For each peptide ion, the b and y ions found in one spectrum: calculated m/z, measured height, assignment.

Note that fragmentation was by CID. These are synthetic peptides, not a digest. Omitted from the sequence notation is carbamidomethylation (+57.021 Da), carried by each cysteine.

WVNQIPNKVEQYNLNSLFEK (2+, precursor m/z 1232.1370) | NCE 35
mz 400.198; h 55; ann b3
mz 423.224; h 148; ann y3
mz 528.257; h 231; ann b4
mz 536.308; h 90; ann y4
mz 623.340; h 159; ann y5
mz 628.320; h 6; ann y10 2+
mz 641.341; h 411; ann b5
mz 692.841; h 5; ann y11 2+
mz 737.383; h 188; ann y6
mz 738.393; h 124; ann b6
mz 742.375; h 14; ann y12 2+
mz 750.386; h 10; ann b12 2+
mz 807.407; h 48; ann b13 2+
mz 850.467; h 145; ann y7
mz 852.436; h 54; ann b7
mz 863.444; h 17; ann y14 2+
mz 863.949; h 17; ann b14 2+
mz 911.970; h 73; ann y15 2+
mz 920.971; h 10; ann b15 2+
mz 964.487; h 340; ann b16 2+
mz 964.510; h 340; ann y8
mz 980.531; h 46; ann b8
mz 1021.029; h 16; ann b17 2+
mz 1079.600; h 153; ann b9
mz 1094.563; h 22; ann b18 2+
mz 1127.573; h 211; ann y9
mz 1139.097; h 14; ann y19 2+
mz 1208.642; h 182; ann b10
mz 1255.632; h 149; ann y10
mz 1336.701; h 99; ann b11
mz 1384.674; h 435; ann y11
mz 1483.743; h 252; ann y12
mz 1499.764; h 88; ann b12
mz 1611.838; h 55; ann y13
mz 1613.807; h 132; ann b13
mz 1725.881; h 36; ann y14
mz 1726.891; h 137; ann b14
mz 1822.933; h 1000; ann y15
mz 1840.934; h 51; ann b15
mz 1927.966; h 15; ann b16
mz 1936.017; h 47; ann y16

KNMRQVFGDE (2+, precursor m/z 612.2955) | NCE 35
mz 243.145; h 10; ann b2
mz 263.087; h 64; ann y2
mz 320.109; h 117; ann y3
mz 329.676; h 3; ann b5 2+
mz 374.186; h 9; ann b3
mz 379.211; h 25; ann b6 2+
mz 452.745; h 272; ann b7 2+
mz 467.177; h 194; ann y4
mz 481.255; h 52; ann b8 2+
mz 491.227; h 5; ann y8 2+
mz 530.287; h 226; ann b4
mz 538.769; h 1000; ann b9 2+
mz 548.248; h 62; ann y9 2+
mz 566.246; h 31; ann y5
mz 658.345; h 44; ann b5
mz 694.304; h 16; ann y6
mz 757.414; h 346; ann b6
mz 850.405; h 50; ann y7
mz 904.482; h 124; ann b7
mz 961.504; h 38; ann b8
mz 981.446; h 108; ann y8
mz 1076.531; h 39; ann b9
mz 1095.489; h 370; ann y9

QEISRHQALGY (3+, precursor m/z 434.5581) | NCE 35
mz 182.081; h 582; ann y1
mz 239.103; h 665; ann y2
mz 258.108; h 19; ann b2
mz 307.666; h 7; ann b5 2+
mz 344.674; h 6; ann y6 2+
mz 352.187; h 119; ann y3
mz 371.193; h 4; ann b3
mz 376.196; h 30; ann b6 2+
mz 422.725; h 318; ann y7 2+
mz 423.224; h 318; ann y4
mz 440.225; h 21; ann b7 2+
mz 458.225; h 10; ann b4
mz 475.744; h 155; ann b8 2+
mz 532.286; h 361; ann b9 2+
mz 560.797; h 1000; ann b10 2+
mz 587.304; h 31; ann y10 2+
mz 614.326; h 3; ann b5
mz 688.341; h 5; ann y6
mz 751.385; h 8; ann b6
mz 844.442; h 1; ann y7
mz 879.443; h 1; ann b7

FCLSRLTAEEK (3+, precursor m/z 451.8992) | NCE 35
mz 147.113; h 7; ann y1
mz 203.103; h 1; ann y3 2+
mz 276.155; h 65; ann y2
mz 289.145; h 2; ann y5 2+
mz 308.106; h 141; ann b2
mz 332.665; h 9; ann b5 2+
mz 389.207; h 9; ann b6 2+
mz 405.198; h 4; ann y3
mz 421.190; h 16; ann b3
mz 423.738; h 17; ann y7 2+
mz 439.731; h 17; ann b7 2+
mz 467.254; h 112; ann y8 2+
mz 475.250; h 5; ann b8 2+
mz 476.235; h 22; ann y4
mz 508.222; h 4; ann b4
mz 523.796; h 1000; ann y9 2+
mz 539.771; h 66; ann b9 2+
mz 577.283; h 19; ann y5
mz 603.811; h 211; ann y10 2+
mz 604.292; h 163; ann b10 2+
mz 664.324; h 4; ann b5
mz 690.367; h 6; ann y6
mz 777.408; h 5; ann b6
mz 846.468; h 1; ann y7
mz 878.455; h 5; ann b7
mz 933.500; h 1; ann y8
mz 949.492; h 3; ann b8
mz 1078.535; h 2; ann b9

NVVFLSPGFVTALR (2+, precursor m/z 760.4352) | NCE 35
mz 214.119; h 6; ann b2
mz 288.203; h 11; ann y2
mz 313.187; h 186; ann b3
mz 359.240; h 17; ann y3
mz 382.227; h 9; ann y7 2+
mz 430.753; h 7; ann y8 2+
mz 460.255; h 217; ann b4
mz 460.288; h 217; ann y4
mz 474.269; h 52; ann y9 2+
mz 530.811; h 11; ann y10 2+
mz 559.356; h 53; ann y5
mz 573.340; h 264; ann b5
mz 604.345; h 24; ann y11 2+
mz 653.880; h 283; ann y12 2+
mz 660.372; h 382; ann b6
mz 703.414; h 4; ann y13 2+
mz 706.425; h 25; ann y6
mz 763.446; h 13; ann y7
mz 814.446; h 9; ann b8
mz 860.499; h 1000; ann y8
mz 947.531; h 877; ann y9
mz 961.514; h 36; ann b9
mz 1060.583; h 384; ann b10
mz 1060.615; h 384; ann y10
mz 1161.630; h 18; ann b11
mz 1207.683; h 443; ann y11
mz 1232.667; h 15; ann b12
mz 1306.752; h 131; ann y12
mz 1345.751; h 25; ann b13
mz 1405.820; h 1; ann y13

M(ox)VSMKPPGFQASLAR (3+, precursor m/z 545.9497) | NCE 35
mz 175.119; h 8; ann y1
mz 180.124; h 1; ann y3 2+
mz 246.156; h 17; ann y2
mz 247.111; h 86; ann b2
mz 259.158; h 9; ann y5 2+
mz 297.143; h 1; ann b5 2+
mz 323.188; h 11; ann y6 2+
mz 334.143; h 27; ann b3
mz 345.669; h 11; ann b6 2+
mz 359.240; h 18; ann y3
mz 394.196; h 3; ann b7 2+
mz 422.706; h 8; ann b8 2+
mz 425.233; h 10; ann y8 2+
mz 446.272; h 80; ann y4
mz 465.184; h 17; ann b4
mz 473.759; h 13; ann y9 2+
mz 496.241; h 39; ann b9 2+
mz 517.309; h 128; ann y5
mz 522.285; h 105; ann y10 2+
mz 560.270; h 27; ann b10 2+
mz 586.333; h 86; ann y11 2+
mz 593.279; h 13; ann b5
mz 595.788; h 48; ann b11 2+
mz 639.305; h 14; ann b12 2+
mz 645.368; h 32; ann y6
mz 651.853; h 121; ann y12 2+
mz 690.331; h 6; ann b6
mz 695.369; h 1000; ann y13 2+
mz 695.846; h 1000; ann b13 2+
mz 731.365; h 10; ann b14 2+
mz 787.384; h 7; ann b7
mz 792.436; h 7; ann y7
mz 844.406; h 18; ann b8
mz 849.458; h 14; ann y8
mz 946.510; h 3; ann y9
mz 991.474; h 11; ann b9
mz 1043.563; h 29; ann y10
mz 1119.533; h 1; ann b10

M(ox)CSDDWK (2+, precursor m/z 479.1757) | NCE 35
mz 147.113; h 55; ann y1
mz 282.127; h 8; ann y4 2+
mz 308.073; h 147; ann b2
mz 333.192; h 1000; ann y2
mz 395.105; h 82; ann b3
mz 405.658; h 68; ann y6 2+
mz 448.219; h 608; ann y3
mz 510.132; h 86; ann b4
mz 563.246; h 78; ann y4
mz 625.159; h 855; ann b5
mz 650.278; h 281; ann y5
mz 810.309; h 90; ann y6
mz 811.239; h 100; ann b6

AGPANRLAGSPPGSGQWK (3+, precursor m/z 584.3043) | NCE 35
mz 167.100; h 1; ann y2 2+
mz 226.119; h 5; ann b3
mz 231.129; h 2; ann y3 2+
mz 284.154; h 4; ann b6 2+
mz 297.156; h 11; ann b4
mz 303.156; h 2; ann y5 2+
mz 333.192; h 6; ann y2
mz 340.696; h 11; ann b7 2+
mz 376.214; h 53; ann b8 2+
mz 380.193; h 16; ann y7 2+
mz 404.725; h 18; ann b9 2+
mz 411.199; h 4; ann b5
mz 428.719; h 1000; ann y8 2+
mz 448.241; h 170; ann b10 2+
mz 472.235; h 38; ann y9 2+
mz 496.767; h 129; ann b11 2+
mz 500.746; h 26; ann y10 2+
mz 518.272; h 17; ann y4
mz 545.294; h 15; ann b12 2+
mz 567.300; h 21; ann b6
mz 573.804; h 14; ann b13 2+
mz 592.807; h 3; ann y12 2+
mz 605.304; h 6; ann y5
mz 617.320; h 9; ann b14 2+
mz 662.326; h 32; ann y6
mz 670.857; h 10; ann y13 2+
mz 680.384; h 20; ann b7
mz 709.860; h 14; ann b16 2+
mz 751.421; h 36; ann b8
mz 759.378; h 260; ann y7
mz 763.397; h 25; ann y15 2+
mz 802.900; h 18; ann b17 2+
mz 808.442; h 32; ann b9
mz 811.924; h 29; ann y16 2+
mz 856.431; h 181; ann y8
mz 895.474; h 288; ann b10
mz 943.463; h 11; ann y9
mz 992.527; h 1; ann b11
mz 1000.485; h 43; ann y10
mz 1071.522; h 5; ann y11
mz 1184.606; h 1; ann y12

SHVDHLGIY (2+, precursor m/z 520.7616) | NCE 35
mz 182.081; h 366; ann y1
mz 220.100; h 2; ann b4 2+
mz 288.630; h 33; ann b5 2+
mz 295.165; h 183; ann y2
mz 324.167; h 210; ann b3
mz 345.172; h 60; ann b6 2+
mz 352.187; h 72; ann y3
mz 439.194; h 168; ann b4
mz 465.271; h 164; ann y4
mz 576.253; h 391; ann b5
mz 602.330; h 76; ann y5
mz 689.337; h 420; ann b6
mz 717.357; h 239; ann y6
mz 746.358; h 710; ann b7
mz 816.425; h 684; ann y7
mz 859.442; h 1000; ann b8
mz 953.484; h 2; ann y8

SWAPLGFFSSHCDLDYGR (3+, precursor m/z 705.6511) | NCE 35
mz 232.140; h 3; ann y2
mz 274.119; h 120; ann b2
mz 312.161; h 4; ann y5 2+
mz 345.156; h 83; ann b3
mz 369.674; h 18; ann y6 2+
mz 395.204; h 32; ann y3
mz 442.208; h 10; ann b4
mz 449.690; h 3; ann y7 2+
mz 510.231; h 6; ann y4
mz 518.219; h 10; ann y8 2+
mz 555.293; h 29; ann b5
mz 561.735; h 9; ann y9 2+
mz 605.251; h 61; ann y10 2+
mz 609.291; h 15; ann b11 2+
mz 623.315; h 12; ann y5
mz 678.786; h 37; ann y11 2+
mz 689.306; h 25; ann b12 2+
mz 738.342; h 3; ann y6
mz 746.819; h 12; ann b13 2+
mz 752.320; h 32; ann y12 2+
mz 780.830; h 35; ann y13 2+
mz 803.361; h 9; ann b14 2+
mz 837.372; h 27; ann y14 2+
mz 860.875; h 43; ann b15 2+
mz 885.899; h 1000; ann y15 2+
mz 898.372; h 8; ann y7
mz 906.451; h 11; ann b8
mz 921.417; h 985; ann y16 2+
mz 942.406; h 18; ann b16 2+
mz 1014.457; h 11; ann y17 2+
mz 1035.431; h 7; ann y8
mz 1080.515; h 1; ann b10
mz 1122.463; h 7; ann y9
mz 1209.495; h 8; ann y10
mz 1217.574; h 1; ann b11

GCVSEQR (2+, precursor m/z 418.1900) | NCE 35
mz 175.119; h 48; ann y1
mz 218.059; h 416; ann b2
mz 260.130; h 6; ann y4 2+
mz 303.178; h 109; ann y2
mz 309.664; h 13; ann y5 2+
mz 317.128; h 327; ann b3
mz 389.679; h 136; ann y6 2+
mz 404.160; h 115; ann b4
mz 432.220; h 98; ann y3
mz 519.252; h 1000; ann y4
mz 533.202; h 36; ann b5
mz 618.321; h 794; ann y5
mz 661.261; h 34; ann b6
mz 778.351; h 1; ann y6

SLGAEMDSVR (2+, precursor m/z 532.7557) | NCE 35
mz 175.119; h 20; ann y1
mz 201.123; h 166; ann b2
mz 258.145; h 88; ann b3
mz 274.187; h 13; ann y2
mz 329.182; h 99; ann b4
mz 361.219; h 58; ann y3
mz 368.668; h 14; ann y6 2+
mz 404.187; h 3; ann y7 2+
mz 432.698; h 108; ann y8 2+
mz 458.225; h 95; ann b5
mz 476.246; h 129; ann y4
mz 489.240; h 40; ann y9 2+
mz 589.265; h 39; ann b6
mz 607.287; h 275; ann y5
mz 704.292; h 39; ann b7
mz 736.329; h 368; ann y6
mz 791.324; h 11; ann b8
mz 807.367; h 87; ann y7
mz 864.388; h 1000; ann y8
mz 890.392; h 16; ann b9
mz 977.472; h 1; ann y9

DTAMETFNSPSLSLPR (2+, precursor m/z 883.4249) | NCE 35
mz 272.172; h 192; ann y2
mz 288.119; h 28; ann b3
mz 385.256; h 197; ann y3
mz 419.159; h 42; ann b4
mz 472.288; h 345; ann y4
mz 548.202; h 86; ann b5
mz 559.304; h 12; ann y10 2+
mz 585.372; h 97; ann y5
mz 609.828; h 19; ann y11 2+
mz 649.250; h 144; ann b6
mz 672.404; h 59; ann y6
mz 674.349; h 31; ann y12 2+
mz 739.869; h 74; ann y13 2+
mz 769.457; h 1000; ann y7
mz 775.388; h 98; ann y14 2+
mz 796.318; h 197; ann b7
mz 825.911; h 455; ann y15 2+
mz 856.489; h 579; ann y8
mz 910.361; h 156; ann b8
mz 970.532; h 472; ann y9
mz 997.393; h 370; ann b9
mz 1094.446; h 29; ann b10
mz 1117.600; h 250; ann y10
mz 1181.478; h 31; ann b11
mz 1218.648; h 281; ann y11
mz 1294.562; h 126; ann b12
mz 1347.690; h 124; ann y12
mz 1381.594; h 96; ann b13
mz 1478.731; h 128; ann y13
mz 1494.678; h 153; ann b14
mz 1549.768; h 4; ann y14
mz 1591.731; h 32; ann b15